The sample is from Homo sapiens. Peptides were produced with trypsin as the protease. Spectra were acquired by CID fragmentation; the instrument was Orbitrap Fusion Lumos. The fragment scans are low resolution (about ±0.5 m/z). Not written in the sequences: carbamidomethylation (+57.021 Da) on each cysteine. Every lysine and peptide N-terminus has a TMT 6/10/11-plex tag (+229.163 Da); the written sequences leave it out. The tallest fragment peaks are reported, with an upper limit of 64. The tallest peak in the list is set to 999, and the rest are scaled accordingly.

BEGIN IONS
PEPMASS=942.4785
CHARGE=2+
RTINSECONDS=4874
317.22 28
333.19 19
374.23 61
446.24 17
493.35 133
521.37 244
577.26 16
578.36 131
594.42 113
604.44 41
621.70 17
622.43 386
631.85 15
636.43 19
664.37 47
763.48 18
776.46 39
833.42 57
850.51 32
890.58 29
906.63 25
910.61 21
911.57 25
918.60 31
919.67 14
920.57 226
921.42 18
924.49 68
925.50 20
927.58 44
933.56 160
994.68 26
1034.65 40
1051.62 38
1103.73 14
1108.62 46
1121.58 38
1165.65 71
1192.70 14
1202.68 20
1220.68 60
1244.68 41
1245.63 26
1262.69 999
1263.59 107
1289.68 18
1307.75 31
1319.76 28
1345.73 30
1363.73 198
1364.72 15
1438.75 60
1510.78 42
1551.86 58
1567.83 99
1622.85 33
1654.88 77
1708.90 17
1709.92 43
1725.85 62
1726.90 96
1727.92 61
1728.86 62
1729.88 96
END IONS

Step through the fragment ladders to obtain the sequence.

Precursor m/z 942.4785, charge 2+, neutral mass 1882.942 Da.

Stepping through the y ions from the C-terminus, beginning from water plus a proton (19.018):
y 333.19: +314.17 = possibly Q + W (order not shown)
y 446.24: +113.05 = L/I
y 664.37: +218.13 = possibly A + F, or A + M(+15.99), or M + S (order not shown)
y 763.48: +99.11 = V
y 850.51: +87.03 = S
y 994.68: +144.17 = possibly G + S (order not shown)
y 1051.62: +56.94 = G
y 1108.62: +57.00 = G
y 1165.65: +57.03 = G
y 1262.69: +97.04 = P
y 1363.73: +101.04 = T
y 1510.78: +147.05 = F
y 1567.83: +57.05 = G
Last y -> MH+ (whole peptide): 316.12 = S with the terminal +229.16

b series read N-terminus first; origin at a proton (1.007):
b1 317.22: +316.21 = S with the terminal +229.16
b2 374.23: +57.01 = G
b3 521.37: +147.14 = F
b4 622.43: +101.06 = T
b6 776.46: +154.03 = possibly G + P (order not shown)
b 890.58: +114.12 = a gap consistent with N, or G + G
b 1121.58: +231.00 = possibly A + C(+57.02) (order not shown)
b 1220.68: +99.10 = V
b 1307.75: +87.07 = S
b 1438.75: +131.00 = M
b 1551.86: +113.11 = L/I
b 1622.85: +70.99 = A
b 1709.92: +87.07 = S
MH+ minus water minus the last b ion: 156.02 = R

Putting the steps together: SGFTPGGG(144.17 Da)SVSMLASR. This is not a full sequence. I and L are not distinguished.

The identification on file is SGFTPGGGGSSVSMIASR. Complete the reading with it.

GS accounts for the 144.17 gap (calc. 144.053).
Whole peptide: calculated 1882.941 Da, measured 1882.942.

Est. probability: 99%
Interpreted peaks: 317.22 (b(1)+); 333.19 (y(3)+); 374.23 (b(2)+); 446.24 (y(4)+); 493.35 (a(3)+); 521.37 (b(3)+); 594.42 (a(4)+); 604.44 (b(4)-H2O+); 622.43 (b(4)+); 664.37 (y(6)+); 763.48 (y(7)+); 776.46 (b(6)+); 850.51 (y(8)+); 890.58 (b(8)+); 920.57 (y(9)-NH3+); 921.42 (y(9)-NH3+ isotope); 933.56 (parent-H2O++); 994.68 (y(10)+); 1051.62 (y(11)+); 1108.62 (y(12)+); 1121.58 (b(11)+); 1165.65 (y(13)+); 1202.68 (b(12)-H2O+); 1220.68 (b(12)+); 1244.68 (y(14)-H2O+); 1262.69 (y(14)+); 1263.59 (y(14)+ isotope); 1289.68 (b(13)-H2O+); 1307.75 (b(13)+); 1345.73 (y(15)-H2O+); 1363.73 (y(15)+); 1364.72 (y(15)+ isotope); 1438.75 (b(14)+); 1510.78 (y(16)+); 1551.86 (b(15)+); 1567.83 (y(17)+); 1622.85 (b(16)+); 1709.92 (b(17)+)